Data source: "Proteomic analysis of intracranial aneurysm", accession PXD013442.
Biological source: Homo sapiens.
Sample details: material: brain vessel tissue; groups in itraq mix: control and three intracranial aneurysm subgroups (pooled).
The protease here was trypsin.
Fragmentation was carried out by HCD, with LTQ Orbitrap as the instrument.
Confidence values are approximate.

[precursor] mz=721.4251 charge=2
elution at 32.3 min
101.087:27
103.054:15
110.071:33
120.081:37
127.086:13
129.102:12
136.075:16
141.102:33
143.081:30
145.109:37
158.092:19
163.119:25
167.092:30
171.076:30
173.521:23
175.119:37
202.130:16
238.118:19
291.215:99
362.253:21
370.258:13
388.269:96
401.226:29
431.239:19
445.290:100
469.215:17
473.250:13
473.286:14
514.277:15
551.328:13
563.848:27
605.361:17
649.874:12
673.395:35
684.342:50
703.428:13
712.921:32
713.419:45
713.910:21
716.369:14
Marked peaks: 291.215: y1; 388.269: y2; 445.290: y3; 202.130: b1; 473.250: b3; 370.258: y2-H2O; 712.921: parent-NH3 2+; 145.109: cleaved tag; 713.419: parent-NH3 2+ isotope
Sequences that fit:
- (itraq4)-GDRGPIGSIGPK(itraq4) [0.90]
Mods: an iTRAQ 4-plex tag on the N-terminus and an iTRAQ 4-plex tag on K12; Chemical formula: C57[13C]6H108N18[15N]2O18; Theoretical neutral mass: 1440.8292 Da; Precursor error: +4.4 ppm; Bonds covered: 5 of 11; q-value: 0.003; Taxon: Homo sapiens; Neutral mass: 1440.836 Da; Order not shown by the fragments: D2-R3, G4-I9